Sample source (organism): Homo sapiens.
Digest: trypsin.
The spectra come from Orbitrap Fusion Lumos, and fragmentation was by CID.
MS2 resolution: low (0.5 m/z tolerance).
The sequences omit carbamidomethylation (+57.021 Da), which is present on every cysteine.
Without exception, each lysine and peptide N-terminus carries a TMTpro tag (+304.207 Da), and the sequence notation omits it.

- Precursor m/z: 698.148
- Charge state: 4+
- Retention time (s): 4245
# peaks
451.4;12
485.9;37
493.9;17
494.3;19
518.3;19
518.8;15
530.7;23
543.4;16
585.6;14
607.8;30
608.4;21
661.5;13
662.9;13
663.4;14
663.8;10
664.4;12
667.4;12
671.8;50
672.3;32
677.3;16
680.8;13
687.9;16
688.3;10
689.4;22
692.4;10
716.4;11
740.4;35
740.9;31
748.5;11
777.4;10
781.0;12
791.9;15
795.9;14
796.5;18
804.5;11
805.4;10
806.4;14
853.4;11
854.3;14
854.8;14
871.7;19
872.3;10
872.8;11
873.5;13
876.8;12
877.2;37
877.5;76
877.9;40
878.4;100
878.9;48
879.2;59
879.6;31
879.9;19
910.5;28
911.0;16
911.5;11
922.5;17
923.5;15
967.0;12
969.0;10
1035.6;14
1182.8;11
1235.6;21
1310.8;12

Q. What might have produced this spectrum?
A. IVFSGNLFQHQEDSKK
Probability: 0.99

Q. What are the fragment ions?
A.
* 878.4 = y9++
* 671.8 = y6++
* 485.9 = y3++
* 740.4 = y7++
* 910.5 = b13++
* 922.5 = b6
* 543.4 = y4++
* 1035.6 = b7
* 1310.8 = b9
* 451.4 = y1
* 1182.8 = b8
* 804.5 = y8++

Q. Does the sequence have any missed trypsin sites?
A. 1 skipped, after K15.

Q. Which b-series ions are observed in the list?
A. b6, b7, b8, b9 and b13.

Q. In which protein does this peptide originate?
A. Protein Niban 2 (NIBAN2, Q96TA1), residues 69 to 84.

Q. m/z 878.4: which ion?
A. m/z 878.4, ion y9++, the last 9 residues (FQHQEDSKK), charge 2+.